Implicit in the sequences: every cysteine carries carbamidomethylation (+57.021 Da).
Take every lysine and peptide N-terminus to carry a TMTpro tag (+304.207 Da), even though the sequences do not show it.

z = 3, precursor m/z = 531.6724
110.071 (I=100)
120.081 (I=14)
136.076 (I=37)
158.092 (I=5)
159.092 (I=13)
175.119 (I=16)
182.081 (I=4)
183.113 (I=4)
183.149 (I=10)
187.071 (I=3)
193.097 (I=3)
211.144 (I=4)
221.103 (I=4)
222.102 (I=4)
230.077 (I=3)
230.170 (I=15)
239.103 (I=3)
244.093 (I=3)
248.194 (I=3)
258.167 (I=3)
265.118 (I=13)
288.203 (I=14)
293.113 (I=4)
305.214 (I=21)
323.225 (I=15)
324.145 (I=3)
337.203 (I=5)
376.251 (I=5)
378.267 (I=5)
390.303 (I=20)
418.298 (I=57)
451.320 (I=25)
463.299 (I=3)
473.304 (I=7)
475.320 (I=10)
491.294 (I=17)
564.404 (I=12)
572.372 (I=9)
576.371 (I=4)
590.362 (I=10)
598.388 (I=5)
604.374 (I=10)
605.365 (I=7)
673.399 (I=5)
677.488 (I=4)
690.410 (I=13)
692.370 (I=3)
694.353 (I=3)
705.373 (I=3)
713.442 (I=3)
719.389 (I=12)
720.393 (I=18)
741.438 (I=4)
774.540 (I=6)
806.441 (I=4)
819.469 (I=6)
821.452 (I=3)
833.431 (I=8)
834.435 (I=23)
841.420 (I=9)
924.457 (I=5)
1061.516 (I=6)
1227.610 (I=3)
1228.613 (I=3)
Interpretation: WVTQPLLK
ID confidence: highly likely
Modifications: only the fixed ones; Molecular formula: C64[13C]14H127N13[15N]4O17; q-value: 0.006; Protein match: DNA mismatch repair protein Msh3 (MSH3, P20585); Position in protein: 579-586; Measured neutral mass: 1591.995 Da; Order not shown by the fragments: T3-Q4
Peak assignments: 159.092 imm(W), 305.214 tag ion, 451.320 y1+, 463.299 a1+, 491.294 b1+, 564.404 y2+, 590.362 b2+, 673.399 b3-H2O+, 677.488 y3+, 774.540 y4+, 819.469 b4+

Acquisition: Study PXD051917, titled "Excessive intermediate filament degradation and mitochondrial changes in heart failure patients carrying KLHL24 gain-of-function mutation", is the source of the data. Taxonomy: Homo sapiens. Digestion protease: trypsin. These are HCD spectra acquired on Orbitrap Exploris 480.